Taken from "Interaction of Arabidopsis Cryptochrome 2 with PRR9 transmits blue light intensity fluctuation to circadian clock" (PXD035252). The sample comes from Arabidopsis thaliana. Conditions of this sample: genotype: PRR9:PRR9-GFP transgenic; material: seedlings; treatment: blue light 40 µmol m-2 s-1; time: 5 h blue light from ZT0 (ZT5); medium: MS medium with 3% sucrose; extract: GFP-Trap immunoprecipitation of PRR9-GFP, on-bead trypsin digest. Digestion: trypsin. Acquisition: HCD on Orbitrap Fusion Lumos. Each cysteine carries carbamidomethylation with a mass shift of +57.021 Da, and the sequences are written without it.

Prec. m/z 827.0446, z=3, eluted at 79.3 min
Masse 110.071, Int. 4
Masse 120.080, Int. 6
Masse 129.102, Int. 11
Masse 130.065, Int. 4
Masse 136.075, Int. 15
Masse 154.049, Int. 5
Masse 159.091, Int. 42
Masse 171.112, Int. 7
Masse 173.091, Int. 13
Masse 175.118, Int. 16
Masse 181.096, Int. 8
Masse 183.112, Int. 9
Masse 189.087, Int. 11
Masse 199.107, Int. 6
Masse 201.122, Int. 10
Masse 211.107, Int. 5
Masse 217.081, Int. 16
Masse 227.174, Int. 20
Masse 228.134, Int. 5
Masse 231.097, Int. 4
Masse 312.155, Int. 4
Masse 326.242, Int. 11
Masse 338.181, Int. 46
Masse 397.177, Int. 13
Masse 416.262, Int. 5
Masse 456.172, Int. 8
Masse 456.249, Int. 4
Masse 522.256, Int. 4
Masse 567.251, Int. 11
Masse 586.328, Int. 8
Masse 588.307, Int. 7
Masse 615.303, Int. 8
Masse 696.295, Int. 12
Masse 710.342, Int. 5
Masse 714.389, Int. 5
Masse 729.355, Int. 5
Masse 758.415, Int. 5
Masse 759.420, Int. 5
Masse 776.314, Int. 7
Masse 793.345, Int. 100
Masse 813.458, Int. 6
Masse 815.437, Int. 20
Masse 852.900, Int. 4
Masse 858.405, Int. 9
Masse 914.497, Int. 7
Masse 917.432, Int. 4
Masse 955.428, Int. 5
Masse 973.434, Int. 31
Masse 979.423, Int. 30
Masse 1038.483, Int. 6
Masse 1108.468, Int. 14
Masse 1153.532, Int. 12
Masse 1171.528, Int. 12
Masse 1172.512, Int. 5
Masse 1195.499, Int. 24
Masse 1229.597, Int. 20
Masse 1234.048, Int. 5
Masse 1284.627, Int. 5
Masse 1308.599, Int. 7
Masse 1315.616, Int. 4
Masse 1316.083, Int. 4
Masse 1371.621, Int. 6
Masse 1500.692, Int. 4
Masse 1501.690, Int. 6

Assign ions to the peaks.
136.075 [imm Y]; 159.091 [imm W]; 171.112 [int. PT-CO]; 175.118 [y(1)]; 181.096 [int. PT-H2O]; 183.112 [b(2)-NH3]; 189.087 [int. SE-CO]; 199.107 [int. PT]; 201.122 [int. LS]; 217.081 [int. SE]; 338.181 [y(2)]; 397.177 [y(6)^2]; 456.172 [int. PEND]; 456.249 [b(5)]; 567.251 [y(4)]; 696.295 [y(5)]; 776.314 [y(6)-NH3]; 793.345 [y(6)]; 858.405 [b(8)]; 955.428 [b(9)-H2O]; 973.434 [b(9)]; 979.423 [y(7)]; 1108.468 [y(8)]; 1153.532 [b(11)-H2O]; 1171.528 [b(11)]; 1195.499 [y(9)]; 1284.627 [b(12)]; 1500.692 [b(14)]; 1501.690 [b(14) isotope]

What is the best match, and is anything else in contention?
KAAGQSWEDPTLSEWPENDYR
How sure: confident

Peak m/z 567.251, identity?
The signal at m/z 567.251 is annotated y(4): the last 4 residues (NDYR), charge 1+.

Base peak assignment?
The annotation at m/z 793.345 is y(6), which stands for the last 6 residues (PENDYR), charge 1+.

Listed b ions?
b5, b8, b9, b11, b12 and b14.